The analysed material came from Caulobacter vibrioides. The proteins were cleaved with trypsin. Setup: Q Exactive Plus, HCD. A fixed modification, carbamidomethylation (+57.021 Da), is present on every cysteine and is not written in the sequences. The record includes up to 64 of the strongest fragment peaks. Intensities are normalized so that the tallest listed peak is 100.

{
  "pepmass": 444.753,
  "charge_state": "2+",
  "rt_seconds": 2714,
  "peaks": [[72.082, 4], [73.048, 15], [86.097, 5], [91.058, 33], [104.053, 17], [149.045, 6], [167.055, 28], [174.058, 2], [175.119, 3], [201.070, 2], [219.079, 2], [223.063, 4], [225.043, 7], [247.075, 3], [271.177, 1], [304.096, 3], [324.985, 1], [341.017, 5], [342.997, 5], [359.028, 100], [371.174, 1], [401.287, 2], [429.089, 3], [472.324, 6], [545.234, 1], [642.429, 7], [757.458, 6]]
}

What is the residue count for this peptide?
The peptide has 8 residues.

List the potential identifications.
1. MDGLALLR, firm

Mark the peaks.
86.10 -> L/I immonium; 104.05 -> M immonium; 175.12 -> y1; 219.08 -> a2; 247.08 -> b2; 271.18 -> y2-NH3; 304.10 -> b3; 401.29 -> y3; 472.32 -> y4; 642.43 -> y6; 757.46 -> y7